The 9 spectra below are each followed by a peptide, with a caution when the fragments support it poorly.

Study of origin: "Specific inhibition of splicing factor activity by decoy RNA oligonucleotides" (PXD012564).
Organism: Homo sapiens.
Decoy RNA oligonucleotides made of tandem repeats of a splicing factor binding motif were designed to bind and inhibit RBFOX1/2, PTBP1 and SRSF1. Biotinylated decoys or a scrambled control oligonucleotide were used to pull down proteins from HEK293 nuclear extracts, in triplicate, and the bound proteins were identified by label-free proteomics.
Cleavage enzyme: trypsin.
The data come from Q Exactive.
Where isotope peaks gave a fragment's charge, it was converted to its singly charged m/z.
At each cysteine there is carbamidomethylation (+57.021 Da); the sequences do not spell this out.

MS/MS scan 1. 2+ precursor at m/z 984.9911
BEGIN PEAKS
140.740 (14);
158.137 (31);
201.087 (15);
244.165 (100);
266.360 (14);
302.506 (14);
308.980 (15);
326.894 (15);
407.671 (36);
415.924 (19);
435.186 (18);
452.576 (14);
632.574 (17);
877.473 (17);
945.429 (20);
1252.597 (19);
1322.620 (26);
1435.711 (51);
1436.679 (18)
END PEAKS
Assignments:
- b2, 201.09
- y2, 244.17
- b4, 435.19
- y11, 1322.62
- y12, 1435.71
Candidate peptides:
1. AEAYVLACTDQQYLVPK - 0.90
Modifications: only the fixed ones
Error: +0.7 ppm
Backbone bonds with an ion: 5 of 16
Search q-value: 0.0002
Organism: Homo sapiens
Order taken from the database: A1-E2, A3-Y4, A7-V15, P16-K17

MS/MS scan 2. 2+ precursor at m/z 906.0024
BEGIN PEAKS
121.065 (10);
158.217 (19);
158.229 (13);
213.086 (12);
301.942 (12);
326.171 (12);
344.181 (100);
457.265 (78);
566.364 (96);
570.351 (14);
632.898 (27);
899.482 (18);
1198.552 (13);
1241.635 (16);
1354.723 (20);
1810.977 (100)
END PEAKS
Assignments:
- b2-H2O, 213.09
- b3-H2O, 326.17
- b3, 344.18
- b4, 457.27
- y5, 566.36
- b5, 570.35
- y8, 899.48
- y11, 1241.64
- y12, 1354.72
Candidate peptides:
1. (ac)-STLLLNLDFGEPPPKK - 0.90
Modifications: acetylation on the N-terminus
Error: +1.4 ppm
Backbone bonds with an ion: 5 of 15
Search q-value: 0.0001
Organism: Homo sapiens
Order taken from the database: S1-L3, N6-D8, F9-E11, P12-K16

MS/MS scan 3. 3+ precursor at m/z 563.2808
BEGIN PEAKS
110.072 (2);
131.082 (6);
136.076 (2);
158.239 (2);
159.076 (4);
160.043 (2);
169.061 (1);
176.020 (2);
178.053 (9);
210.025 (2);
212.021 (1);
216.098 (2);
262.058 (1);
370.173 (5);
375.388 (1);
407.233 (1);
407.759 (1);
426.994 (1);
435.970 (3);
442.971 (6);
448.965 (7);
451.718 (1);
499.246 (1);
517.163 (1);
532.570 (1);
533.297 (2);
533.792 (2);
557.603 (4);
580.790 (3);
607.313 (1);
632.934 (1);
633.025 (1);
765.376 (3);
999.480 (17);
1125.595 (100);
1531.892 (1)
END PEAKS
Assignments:
- H immonium, 110.07
- a2, 131.08
- b2, 159.08
- y7^2, 451.72
- p-NH3^3, 557.60
- y10^2, 607.31
- y6, 765.38
- y8, 999.48
Candidate peptides:
1. SATNTTLPHMLMSQR - 0.90
Modifications: none
Error: +1.4 ppm
Backbone bonds with an ion: 5 of 14
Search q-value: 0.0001
Organism: Homo sapiens
Order taken from the database: S1-A2, T3-T5, T6-L7, M10-R15

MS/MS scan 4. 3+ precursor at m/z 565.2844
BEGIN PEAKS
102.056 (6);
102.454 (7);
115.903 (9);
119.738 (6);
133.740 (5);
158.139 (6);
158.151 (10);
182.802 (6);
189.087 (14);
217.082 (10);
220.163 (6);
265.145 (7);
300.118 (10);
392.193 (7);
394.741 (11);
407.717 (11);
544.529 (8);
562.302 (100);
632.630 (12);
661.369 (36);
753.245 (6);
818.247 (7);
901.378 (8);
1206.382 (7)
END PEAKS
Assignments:
- E immonium, 102.06
- a2, 189.09
- b2, 217.08
- b3-H2O, 300.12
- y3, 392.19
- y5, 562.30
- y6, 661.37
- b8-H2O, 901.38
Candidate peptides:
1. SETITEEELVGLMNK isolated at M+1 - 0.90
Modifications: none
Backbone bonds with an ion: 4 of 14
Order taken from the database: S1-E2, T3-L9, G11-L12, M13-K15

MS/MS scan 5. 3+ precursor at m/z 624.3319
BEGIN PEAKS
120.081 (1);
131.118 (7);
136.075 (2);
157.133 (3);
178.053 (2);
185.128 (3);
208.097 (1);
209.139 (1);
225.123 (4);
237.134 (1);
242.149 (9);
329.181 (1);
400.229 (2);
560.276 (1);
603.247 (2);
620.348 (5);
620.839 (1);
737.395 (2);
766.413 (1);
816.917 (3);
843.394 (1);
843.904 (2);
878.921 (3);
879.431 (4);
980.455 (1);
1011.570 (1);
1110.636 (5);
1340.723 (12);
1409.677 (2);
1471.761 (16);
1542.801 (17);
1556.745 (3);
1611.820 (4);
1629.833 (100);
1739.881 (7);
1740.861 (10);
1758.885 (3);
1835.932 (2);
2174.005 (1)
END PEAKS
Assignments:
- b2-NH3, 225.12
- b2, 242.15
- b3, 329.18
- y3, 400.23
- y11^2, 620.35
- y10, 1110.64
- y12, 1340.72
- b14, 1471.76
- y14, 1542.80
- y15-H2O, 1611.82
- y15, 1629.83
- y16-H2O, 1739.88
- y16-NH3, 1740.86
Candidate peptides:
1. LQSAMTEGGVVLREPQR - 0.90
Modifications: none
Error: +0.4 ppm
Backbone bonds with an ion: 6 of 16
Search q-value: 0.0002
Organism: Homo sapiens
Order taken from the database: L1-Q2, A4-M5, G8-E14, P15-R17

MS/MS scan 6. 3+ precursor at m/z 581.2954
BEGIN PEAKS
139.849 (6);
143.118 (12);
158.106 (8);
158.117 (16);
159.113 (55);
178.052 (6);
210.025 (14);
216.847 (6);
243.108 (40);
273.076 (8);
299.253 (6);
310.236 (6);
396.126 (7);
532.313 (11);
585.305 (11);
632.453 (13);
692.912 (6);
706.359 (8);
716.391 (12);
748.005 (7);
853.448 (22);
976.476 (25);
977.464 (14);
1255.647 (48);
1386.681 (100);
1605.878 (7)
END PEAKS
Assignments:
- b3, 243.11
- y6, 716.39
- y7, 853.45
- y11, 1255.65
- y12, 1386.68
Candidate peptides:
1. AGNLMSAMLHVEALER - 0.90
Modifications: none
Error: -0.4 ppm
Backbone bonds with an ion: 5 of 15
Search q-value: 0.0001
Organism: Homo sapiens
Order taken from the database: A1-N3, S6-L9, V11-R16

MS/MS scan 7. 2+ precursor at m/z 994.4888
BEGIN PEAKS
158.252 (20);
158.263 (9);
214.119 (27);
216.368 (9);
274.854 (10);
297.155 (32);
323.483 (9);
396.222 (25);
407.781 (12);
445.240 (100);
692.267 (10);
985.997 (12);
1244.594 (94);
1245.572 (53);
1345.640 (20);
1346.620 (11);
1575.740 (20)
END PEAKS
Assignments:
- b2, 214.12
- b3-H2O, 297.16
- b4-H2O, 396.22
- y4, 445.24
- y12, 1244.59
- y13, 1345.64
Candidate peptides:
1. NVTVTQTPSSGDWGLPNSK - 0.60

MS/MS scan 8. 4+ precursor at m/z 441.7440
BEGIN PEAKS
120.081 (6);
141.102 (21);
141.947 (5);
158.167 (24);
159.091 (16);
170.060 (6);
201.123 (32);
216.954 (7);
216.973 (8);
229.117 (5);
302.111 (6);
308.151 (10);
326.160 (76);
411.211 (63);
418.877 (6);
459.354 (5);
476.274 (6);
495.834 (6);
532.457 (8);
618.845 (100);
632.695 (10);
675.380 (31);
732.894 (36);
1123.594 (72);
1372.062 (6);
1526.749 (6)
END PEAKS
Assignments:
- W immonium, 159.09
- int. SL, 201.12
- int. DI, 229.12
- int. WD, 302.11
- y8^2, 476.27
- y11^2, 618.85
- y12^2, 675.38
- y13^2, 732.89
- y10, 1123.59
Candidate peptides:
1. IWDILGDRPSLVHSR - 0.90
Modifications: none
Error: -0.5 ppm
Backbone bonds with an ion: 5 of 14
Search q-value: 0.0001
Organism: Homo sapiens
Order taken from the database: I1-W2, G6-D7, R8-R15

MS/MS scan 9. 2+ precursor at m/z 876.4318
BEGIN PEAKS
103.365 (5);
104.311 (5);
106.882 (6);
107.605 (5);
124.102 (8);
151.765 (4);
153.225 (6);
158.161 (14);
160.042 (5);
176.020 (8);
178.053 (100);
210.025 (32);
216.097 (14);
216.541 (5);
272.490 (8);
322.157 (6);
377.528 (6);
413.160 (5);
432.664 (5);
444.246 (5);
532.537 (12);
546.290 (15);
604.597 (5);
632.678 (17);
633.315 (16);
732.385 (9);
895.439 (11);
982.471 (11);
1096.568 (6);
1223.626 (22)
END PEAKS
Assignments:
- b2, 216.10
- y5, 546.29
- y6, 633.32
- y7, 732.39
- y8, 895.44
- y9, 982.47
- y12, 1223.63
Candidate peptides:
1. SQANGAGALSYVSPNTSK - 0.90
Modifications: none
Error: +0.3 ppm
Backbone bonds with an ion: 7 of 17
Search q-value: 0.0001
Organism: Homo sapiens
Order taken from the database: S1-Q2, A3-A6, G7-L9, P14-K18